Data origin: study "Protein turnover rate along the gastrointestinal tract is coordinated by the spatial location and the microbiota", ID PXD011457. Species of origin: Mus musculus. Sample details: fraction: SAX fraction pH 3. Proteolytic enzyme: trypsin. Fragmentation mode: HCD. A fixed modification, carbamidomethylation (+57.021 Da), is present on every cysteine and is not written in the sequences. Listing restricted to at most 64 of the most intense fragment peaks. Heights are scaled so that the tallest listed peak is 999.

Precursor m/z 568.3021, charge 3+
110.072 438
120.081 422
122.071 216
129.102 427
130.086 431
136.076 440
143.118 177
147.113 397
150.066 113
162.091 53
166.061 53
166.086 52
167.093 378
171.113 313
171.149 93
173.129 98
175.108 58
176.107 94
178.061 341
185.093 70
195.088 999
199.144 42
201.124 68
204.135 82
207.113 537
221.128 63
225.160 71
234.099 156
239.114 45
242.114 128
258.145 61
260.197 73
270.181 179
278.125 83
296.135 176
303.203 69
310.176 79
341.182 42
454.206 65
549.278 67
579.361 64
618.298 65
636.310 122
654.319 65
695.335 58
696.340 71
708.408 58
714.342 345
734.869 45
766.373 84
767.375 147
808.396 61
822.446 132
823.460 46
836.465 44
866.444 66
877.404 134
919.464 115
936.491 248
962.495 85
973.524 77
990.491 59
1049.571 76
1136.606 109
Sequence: GHTTGLSLNNERLYK (0.99)
Modified residues: none
Calculated monoisotopic mass: 1701.8798 Da
Mass error: +2.7 ppm
Intensity explained: 57%
Bond coverage: 11 of 14
From protein: Microsomal triglyceride transfer protein large subunit (Mttp, O08601)
Protein positions: 21-35
Taxon: Mus musculus
Residues the ladder does not order: G1-H2, T4-G5, R12-L13
Labelled peaks: immonium H at 110.07; y1-H2O at 129.10; y1-NH3 at 130.09; immonium Y at 136.08; int. GL-CO at 143.12; y1 at 147.11; a2 at 167.09; int. GL at 171.11; int. LS-CO at 173.13; b2 at 195.09; int. LS at 201.12; int. HT at 239.11; int. GLS at 258.15; b3-H2O at 278.13; b3 at 296.14; y2 at 310.18; b5 at 454.21; b6-H2O at 549.28; y4 at 579.36; b7-H2O at 636.31; b7 at 654.32; y5 at 708.41; y6 at 822.45; y7-NH3 at 919.46; y7 at 936.49; y8 at 1049.57; y9 at 1136.61